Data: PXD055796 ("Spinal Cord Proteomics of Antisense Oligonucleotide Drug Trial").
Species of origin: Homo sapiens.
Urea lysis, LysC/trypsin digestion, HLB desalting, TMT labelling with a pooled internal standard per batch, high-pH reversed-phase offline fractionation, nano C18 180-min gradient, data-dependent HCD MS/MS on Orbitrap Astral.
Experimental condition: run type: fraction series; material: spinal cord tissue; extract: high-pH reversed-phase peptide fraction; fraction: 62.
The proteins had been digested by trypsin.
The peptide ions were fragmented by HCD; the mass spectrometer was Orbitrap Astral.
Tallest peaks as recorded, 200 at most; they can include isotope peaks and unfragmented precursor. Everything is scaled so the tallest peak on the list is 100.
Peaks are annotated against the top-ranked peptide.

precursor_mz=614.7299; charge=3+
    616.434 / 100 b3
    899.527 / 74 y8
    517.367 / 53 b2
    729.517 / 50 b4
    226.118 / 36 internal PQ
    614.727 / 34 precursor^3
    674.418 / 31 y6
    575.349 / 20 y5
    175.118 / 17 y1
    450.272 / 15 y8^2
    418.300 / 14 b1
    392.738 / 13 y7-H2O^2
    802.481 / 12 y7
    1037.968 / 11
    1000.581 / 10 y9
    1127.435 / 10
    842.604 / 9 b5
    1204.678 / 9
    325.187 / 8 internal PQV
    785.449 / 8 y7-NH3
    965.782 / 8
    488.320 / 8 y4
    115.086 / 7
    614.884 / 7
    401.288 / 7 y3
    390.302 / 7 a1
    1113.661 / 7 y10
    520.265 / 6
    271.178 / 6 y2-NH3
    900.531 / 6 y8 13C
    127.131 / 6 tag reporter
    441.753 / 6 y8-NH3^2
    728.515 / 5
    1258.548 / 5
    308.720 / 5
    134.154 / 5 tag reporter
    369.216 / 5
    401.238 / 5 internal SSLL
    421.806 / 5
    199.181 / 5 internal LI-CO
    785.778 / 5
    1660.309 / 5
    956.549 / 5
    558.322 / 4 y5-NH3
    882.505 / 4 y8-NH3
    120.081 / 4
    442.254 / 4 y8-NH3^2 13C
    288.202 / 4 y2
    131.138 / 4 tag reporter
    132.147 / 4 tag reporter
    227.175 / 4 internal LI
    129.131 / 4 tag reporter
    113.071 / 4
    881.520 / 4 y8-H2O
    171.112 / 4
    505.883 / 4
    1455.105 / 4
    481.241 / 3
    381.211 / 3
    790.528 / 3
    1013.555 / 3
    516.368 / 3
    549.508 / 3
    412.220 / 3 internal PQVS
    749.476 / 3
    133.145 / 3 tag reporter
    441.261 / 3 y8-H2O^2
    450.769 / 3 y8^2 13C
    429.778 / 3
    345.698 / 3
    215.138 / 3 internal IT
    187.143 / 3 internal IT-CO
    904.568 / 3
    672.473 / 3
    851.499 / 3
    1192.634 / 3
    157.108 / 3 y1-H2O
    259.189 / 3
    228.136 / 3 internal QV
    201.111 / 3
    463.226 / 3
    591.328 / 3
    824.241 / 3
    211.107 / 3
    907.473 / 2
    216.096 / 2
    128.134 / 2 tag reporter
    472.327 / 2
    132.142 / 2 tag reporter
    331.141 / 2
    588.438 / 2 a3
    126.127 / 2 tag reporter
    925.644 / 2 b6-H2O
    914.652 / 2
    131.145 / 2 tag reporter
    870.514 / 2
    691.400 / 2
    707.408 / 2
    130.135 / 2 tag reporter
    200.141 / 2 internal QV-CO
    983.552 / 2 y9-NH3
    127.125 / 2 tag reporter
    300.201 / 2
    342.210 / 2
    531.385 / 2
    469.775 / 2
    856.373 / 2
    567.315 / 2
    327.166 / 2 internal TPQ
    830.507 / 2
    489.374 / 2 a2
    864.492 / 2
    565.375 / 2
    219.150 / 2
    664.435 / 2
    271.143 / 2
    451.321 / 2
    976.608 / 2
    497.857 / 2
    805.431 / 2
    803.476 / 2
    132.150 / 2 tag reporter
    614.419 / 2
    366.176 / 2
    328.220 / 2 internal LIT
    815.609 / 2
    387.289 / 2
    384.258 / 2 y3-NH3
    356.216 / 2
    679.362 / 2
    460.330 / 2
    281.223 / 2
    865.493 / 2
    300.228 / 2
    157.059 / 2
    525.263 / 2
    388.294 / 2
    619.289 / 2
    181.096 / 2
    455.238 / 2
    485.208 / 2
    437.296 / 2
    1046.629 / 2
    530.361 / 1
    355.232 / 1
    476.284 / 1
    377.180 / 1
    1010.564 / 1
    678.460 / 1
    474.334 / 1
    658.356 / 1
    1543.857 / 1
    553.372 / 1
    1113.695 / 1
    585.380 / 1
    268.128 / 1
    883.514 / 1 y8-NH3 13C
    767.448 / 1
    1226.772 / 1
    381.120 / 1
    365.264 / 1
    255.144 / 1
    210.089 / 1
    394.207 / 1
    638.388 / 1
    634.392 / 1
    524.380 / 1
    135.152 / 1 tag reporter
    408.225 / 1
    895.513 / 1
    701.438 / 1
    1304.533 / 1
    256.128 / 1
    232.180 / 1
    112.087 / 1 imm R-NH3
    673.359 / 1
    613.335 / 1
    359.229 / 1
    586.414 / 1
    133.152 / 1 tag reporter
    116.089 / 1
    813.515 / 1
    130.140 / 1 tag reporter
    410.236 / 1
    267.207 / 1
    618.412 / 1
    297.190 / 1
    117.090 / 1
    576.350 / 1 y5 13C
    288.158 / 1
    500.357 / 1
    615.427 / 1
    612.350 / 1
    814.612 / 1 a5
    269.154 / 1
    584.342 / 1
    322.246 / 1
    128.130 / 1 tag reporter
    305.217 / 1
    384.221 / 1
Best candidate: (tmtpro)-LVVLITPQVSSLLR, high, 99%
Modifications: a TMTpro tag on the N-terminus | Formula: C79[13C]7H153N19[15N]2O22 | Calculated mass: 1841.1675 Da | Source protein: Glycogenin-2 (GYG2, O15488) | Precursor neutral mass: 1841.168 Da | Order not shown by the fragments: none